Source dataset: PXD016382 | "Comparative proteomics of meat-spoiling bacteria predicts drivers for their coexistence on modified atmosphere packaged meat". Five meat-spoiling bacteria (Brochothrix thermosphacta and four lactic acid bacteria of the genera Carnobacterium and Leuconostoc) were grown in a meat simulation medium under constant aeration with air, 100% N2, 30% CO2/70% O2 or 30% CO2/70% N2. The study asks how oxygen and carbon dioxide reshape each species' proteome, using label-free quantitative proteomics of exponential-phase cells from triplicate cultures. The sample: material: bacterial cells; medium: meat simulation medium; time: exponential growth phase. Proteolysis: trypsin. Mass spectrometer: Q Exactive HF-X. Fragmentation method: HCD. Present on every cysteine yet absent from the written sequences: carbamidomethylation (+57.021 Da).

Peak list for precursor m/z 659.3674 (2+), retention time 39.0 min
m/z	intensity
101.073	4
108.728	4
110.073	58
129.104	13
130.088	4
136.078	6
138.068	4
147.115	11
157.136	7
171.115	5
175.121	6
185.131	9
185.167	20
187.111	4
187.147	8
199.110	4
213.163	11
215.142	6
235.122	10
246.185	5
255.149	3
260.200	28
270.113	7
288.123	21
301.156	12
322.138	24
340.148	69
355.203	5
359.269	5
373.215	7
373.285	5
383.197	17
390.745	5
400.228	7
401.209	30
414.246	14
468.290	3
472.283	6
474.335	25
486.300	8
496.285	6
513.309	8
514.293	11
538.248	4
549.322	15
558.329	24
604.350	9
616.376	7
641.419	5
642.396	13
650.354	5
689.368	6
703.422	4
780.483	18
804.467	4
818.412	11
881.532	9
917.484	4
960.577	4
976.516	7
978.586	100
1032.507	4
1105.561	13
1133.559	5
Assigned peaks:
| m/z | ion |
|---|---|
| 175.121 | y1 +R |
| 780.483 | y8 |
| 390.745 | y8++ |
| 881.532 | y9 +T |
| 978.586 | y10 +P |
| 558.329 | y11++ +H |
| 340.148 | b3 +AMH |
| 538.248 | b5 +PT |
| 255.149 | y2-NH3 |
| 960.577 | y10-H2O |
| 549.322 | y11-H2O++ |
| 322.138 | b3-H2O |
| 401.209 | b8-H2O++ |
| 171.115 | internal LG |
| 199.110 | internal PT |
| 235.122 | internal HP |
| 110.073 | imm. H |
Rank 1: AMHPTPALGGLPR (0.90)
Mods: none | Formula: C58H96N18O15S | Mass error: +13.6 ppm | Explained intensity: 49% | Neutral mass: 1316.720 Da | Residues the ladder does not order: A1-M2, P6-P12
Probably co-isolated: LATDVENDVSVR, charge 2, m/z 659.34; its peaks: b2 185.131, y6 689.368, y7 818.412, y8 917.484, y9 1032.507, y10 1133.559